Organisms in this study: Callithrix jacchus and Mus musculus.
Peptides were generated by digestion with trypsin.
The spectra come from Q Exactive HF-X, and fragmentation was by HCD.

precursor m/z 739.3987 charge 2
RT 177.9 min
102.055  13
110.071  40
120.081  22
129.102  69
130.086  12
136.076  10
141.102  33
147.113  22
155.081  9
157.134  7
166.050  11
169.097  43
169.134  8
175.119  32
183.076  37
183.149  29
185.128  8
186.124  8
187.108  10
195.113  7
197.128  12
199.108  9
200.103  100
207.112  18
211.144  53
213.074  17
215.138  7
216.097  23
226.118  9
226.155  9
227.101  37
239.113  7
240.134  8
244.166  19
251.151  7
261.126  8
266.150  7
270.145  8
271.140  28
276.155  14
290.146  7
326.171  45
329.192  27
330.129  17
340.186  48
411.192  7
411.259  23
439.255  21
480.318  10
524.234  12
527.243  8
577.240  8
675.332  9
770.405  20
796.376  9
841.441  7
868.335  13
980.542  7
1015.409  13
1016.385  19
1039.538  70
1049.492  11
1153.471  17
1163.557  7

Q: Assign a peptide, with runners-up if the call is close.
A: LPEVPTAPATDAAPK
Confidence: 0.99

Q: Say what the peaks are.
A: {"immonium E": 102.055, "y1-18": 129.102, "y1-17": 130.086, "y1": 147.113, "a2": 183.149, "b2": 211.144, "y2-18": 226.155, "internal APA": 240.134, "y2": 244.166, "internal PTA": 270.145, "internal PEV": 326.171, "b3": 340.186, "a4": 411.259, "b4": 439.255, "internal PATDAA": 527.243, "y8": 770.405, "y9": 841.441, "y11": 1039.538}

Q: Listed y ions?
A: y1, y2, y8, y9 and y11.

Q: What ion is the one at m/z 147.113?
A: m/z 147.113, ion y1, the last residue (K), charge 1+.

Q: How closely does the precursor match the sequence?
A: The deviation from the calculated m/z of 739.3985 is +0.3 ppm.

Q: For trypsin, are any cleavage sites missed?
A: None were missed.